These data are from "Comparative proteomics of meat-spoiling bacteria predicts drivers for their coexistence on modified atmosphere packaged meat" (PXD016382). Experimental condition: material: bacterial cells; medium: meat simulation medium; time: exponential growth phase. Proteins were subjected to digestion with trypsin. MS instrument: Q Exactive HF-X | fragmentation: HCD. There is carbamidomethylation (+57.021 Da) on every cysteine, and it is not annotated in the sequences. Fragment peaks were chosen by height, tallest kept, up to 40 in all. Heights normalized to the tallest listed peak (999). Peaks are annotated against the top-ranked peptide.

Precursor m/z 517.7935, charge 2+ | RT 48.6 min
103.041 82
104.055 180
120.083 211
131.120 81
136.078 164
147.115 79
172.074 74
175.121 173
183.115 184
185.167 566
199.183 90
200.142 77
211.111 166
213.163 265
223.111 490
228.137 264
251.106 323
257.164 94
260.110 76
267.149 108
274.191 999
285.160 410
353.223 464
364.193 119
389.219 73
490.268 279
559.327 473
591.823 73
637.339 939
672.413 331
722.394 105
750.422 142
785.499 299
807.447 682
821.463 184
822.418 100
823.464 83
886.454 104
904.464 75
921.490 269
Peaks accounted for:
274.19 → y2
637.34 → y5
807.45 → y7
285.16 → b3
490.27 → y4
921.49 → y8
228.14 → b2
120.08 → F immonium
175.12 → y1
211.11 → b2-NH3
750.42 → y6
267.15 → b3-H2O
257.16 → a3
200.14 → a2
904.46 → y8-NH3
172.07 → internal-NG
389.22 → y3
Assignment: LNGLFTDVR [secure]
Modifications: none; Chemical formula: C46H75N13O14; Calculated mass: 1033.5556 Da; Precursor error: +16.2 ppm; Matched intensity: 51%; Backbone bonds with an ion: 8 of 8; Neutral mass: 1033.572 Da